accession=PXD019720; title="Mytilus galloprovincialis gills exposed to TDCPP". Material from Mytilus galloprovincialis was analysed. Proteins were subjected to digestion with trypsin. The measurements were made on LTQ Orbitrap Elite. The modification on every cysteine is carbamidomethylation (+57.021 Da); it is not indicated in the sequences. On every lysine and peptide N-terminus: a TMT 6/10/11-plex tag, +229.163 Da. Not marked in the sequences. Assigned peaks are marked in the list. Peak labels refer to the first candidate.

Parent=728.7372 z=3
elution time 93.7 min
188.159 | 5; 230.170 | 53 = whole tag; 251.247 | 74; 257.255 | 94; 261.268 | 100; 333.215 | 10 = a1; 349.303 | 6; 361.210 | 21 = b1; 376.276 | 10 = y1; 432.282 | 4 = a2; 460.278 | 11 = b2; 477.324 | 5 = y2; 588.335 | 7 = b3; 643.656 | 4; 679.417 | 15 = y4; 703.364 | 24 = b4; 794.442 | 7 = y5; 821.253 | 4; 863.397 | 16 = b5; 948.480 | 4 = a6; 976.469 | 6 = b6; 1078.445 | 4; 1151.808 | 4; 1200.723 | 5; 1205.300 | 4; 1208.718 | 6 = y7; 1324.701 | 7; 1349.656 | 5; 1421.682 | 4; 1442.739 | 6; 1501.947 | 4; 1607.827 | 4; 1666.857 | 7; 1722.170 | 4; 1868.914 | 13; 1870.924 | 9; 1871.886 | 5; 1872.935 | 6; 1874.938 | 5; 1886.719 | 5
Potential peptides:
* MVQDCIGKDTTTK - 99%
Elemental formula: C84[13C]12H165N20[15N]3O29S2 | Order not shown by the fragments: G7-K8